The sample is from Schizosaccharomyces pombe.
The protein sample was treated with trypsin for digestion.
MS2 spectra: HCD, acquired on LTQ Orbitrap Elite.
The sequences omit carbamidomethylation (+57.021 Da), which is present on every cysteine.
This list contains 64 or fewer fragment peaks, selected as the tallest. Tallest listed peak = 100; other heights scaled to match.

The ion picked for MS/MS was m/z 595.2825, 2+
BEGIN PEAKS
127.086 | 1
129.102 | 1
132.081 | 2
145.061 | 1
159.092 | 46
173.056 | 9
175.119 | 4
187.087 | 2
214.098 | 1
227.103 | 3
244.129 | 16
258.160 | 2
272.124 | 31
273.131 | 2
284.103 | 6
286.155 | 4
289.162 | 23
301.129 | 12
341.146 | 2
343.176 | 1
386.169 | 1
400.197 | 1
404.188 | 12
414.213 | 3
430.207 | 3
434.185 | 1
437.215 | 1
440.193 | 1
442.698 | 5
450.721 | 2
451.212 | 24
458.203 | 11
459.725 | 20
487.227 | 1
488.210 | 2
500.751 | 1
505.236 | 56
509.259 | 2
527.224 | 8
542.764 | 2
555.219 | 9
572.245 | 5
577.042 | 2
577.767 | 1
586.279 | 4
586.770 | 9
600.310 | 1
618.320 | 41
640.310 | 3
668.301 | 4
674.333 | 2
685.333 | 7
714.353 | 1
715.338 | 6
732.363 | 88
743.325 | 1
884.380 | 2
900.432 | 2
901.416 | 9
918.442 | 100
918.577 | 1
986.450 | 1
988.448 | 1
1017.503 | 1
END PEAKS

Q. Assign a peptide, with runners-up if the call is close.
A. DGVWNLTDNR, confident

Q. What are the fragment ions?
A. y1 at 175.119 | y2 at 289.162 | y3 at 404.188 | y4 at 505.236 | y5 at 618.320 | y6 at 732.363 | y7 at 918.442 | y7 2+ at 459.725 | y8 at 1017.503 | y8 2+ at 509.259 | b2 at 173.056 | b3 at 272.124 | b4 at 458.203 | b5 at 572.245 | b6 at 685.333 | y4-H2O at 487.227 | y4-NH3 at 488.210 | y5-H2O at 600.310 | y6-H2O at 714.353 | y6-NH3 at 715.338 | y7-H2O at 900.432 | y7-H2O 2+ at 450.721 | y7-NH3 2+ at 451.212 | y8-NH3 2+ at 500.751 | b4-H2O at 440.193 | b5-NH3 at 555.219 | b6-NH3 at 668.301 | b8-NH3 at 884.380 | a2 at 145.061 | a3 at 244.129 | a4 at 430.207 | precursor-H2O 2+ at 586.279 | precursor-NH3 2+ at 586.770 | internal VW-CO at 258.160 | internal VW at 286.155 | internal WN at 301.129 | internal GVW at 343.176 | internal VWN at 400.197 | internal WNL at 414.213 | imm. W at 159.092

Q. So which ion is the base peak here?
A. At m/z 918.442 the ion is y7, which denotes the last 7 residues (WNLTDNR), charge 1+.

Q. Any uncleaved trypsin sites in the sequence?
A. No, none.

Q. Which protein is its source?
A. Pre-mRNA-splicing factor spp42 (spp42, O14187), residues 1235 to 1244.